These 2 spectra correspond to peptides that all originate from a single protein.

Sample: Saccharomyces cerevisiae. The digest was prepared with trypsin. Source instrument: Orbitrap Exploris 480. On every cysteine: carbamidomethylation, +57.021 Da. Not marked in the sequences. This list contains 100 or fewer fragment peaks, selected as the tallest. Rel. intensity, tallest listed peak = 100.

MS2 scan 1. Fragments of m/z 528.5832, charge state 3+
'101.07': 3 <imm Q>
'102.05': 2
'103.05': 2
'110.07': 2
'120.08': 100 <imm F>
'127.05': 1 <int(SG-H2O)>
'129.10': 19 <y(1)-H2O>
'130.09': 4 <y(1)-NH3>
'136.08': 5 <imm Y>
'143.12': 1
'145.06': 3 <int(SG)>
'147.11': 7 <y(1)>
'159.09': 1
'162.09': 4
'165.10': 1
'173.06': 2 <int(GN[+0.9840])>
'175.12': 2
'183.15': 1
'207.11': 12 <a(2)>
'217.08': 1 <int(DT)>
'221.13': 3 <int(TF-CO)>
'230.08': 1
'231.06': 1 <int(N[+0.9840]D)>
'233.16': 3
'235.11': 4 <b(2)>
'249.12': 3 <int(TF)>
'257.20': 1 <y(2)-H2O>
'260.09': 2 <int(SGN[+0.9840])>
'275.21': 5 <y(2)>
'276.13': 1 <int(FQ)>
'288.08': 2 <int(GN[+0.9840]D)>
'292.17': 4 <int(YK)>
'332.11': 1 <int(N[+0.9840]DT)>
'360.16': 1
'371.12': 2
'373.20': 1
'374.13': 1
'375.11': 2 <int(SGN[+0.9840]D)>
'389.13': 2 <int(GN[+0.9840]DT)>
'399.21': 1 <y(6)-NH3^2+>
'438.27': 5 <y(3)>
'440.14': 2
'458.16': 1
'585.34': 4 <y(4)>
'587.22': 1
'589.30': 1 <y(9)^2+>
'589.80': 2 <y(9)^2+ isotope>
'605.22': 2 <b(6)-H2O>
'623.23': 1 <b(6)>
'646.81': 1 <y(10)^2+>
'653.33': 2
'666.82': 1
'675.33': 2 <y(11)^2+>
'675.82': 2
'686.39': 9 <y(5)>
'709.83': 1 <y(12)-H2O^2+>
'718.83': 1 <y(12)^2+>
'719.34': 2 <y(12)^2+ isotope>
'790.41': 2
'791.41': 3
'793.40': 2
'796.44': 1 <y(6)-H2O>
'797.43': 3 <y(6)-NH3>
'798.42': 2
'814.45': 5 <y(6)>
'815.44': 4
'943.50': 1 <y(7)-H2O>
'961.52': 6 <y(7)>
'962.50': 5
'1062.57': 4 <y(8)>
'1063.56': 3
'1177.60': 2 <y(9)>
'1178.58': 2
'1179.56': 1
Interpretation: FSGN[+0.9840]DTFQTFYKK, very strong, 98%

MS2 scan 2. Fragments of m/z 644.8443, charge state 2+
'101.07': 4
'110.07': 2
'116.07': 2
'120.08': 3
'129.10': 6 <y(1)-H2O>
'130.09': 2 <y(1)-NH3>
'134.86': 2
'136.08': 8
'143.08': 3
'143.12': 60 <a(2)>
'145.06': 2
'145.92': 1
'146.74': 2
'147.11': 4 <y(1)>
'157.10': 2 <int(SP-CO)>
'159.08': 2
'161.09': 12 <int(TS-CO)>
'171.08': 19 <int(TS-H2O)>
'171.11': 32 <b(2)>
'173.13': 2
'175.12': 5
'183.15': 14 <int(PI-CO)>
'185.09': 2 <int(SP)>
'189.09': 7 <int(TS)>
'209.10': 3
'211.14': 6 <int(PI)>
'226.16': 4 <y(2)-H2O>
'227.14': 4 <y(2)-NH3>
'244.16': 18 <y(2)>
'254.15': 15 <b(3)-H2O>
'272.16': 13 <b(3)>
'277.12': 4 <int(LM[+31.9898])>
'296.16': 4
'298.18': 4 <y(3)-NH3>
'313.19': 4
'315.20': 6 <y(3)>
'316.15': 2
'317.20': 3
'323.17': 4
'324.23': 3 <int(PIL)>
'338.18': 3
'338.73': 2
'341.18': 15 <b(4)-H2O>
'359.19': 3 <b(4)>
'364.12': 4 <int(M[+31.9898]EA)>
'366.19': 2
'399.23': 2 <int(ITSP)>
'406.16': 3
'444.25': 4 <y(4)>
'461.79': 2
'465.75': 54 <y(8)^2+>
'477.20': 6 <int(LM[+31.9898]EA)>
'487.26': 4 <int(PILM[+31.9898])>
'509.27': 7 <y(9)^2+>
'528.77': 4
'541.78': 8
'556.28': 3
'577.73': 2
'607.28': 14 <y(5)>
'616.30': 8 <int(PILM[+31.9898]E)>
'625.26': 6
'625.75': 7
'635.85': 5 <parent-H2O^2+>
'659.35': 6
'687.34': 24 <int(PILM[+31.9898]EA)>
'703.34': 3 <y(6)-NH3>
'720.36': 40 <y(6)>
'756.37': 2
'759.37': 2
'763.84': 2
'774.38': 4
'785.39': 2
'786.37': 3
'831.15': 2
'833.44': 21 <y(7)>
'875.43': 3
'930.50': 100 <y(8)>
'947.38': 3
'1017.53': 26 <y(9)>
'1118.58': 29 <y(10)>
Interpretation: GITSPILM[+31.9898]EAPK, strong, 90%

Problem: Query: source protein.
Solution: Mitochondrial 2-oxodicarboxylate carrier 1 (ODC1, Q03028).

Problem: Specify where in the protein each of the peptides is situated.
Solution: GITSPILMEAPK (83-94), FSGNDTFQTFYKK (99-111).

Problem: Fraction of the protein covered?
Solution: 25/310 residues (8%).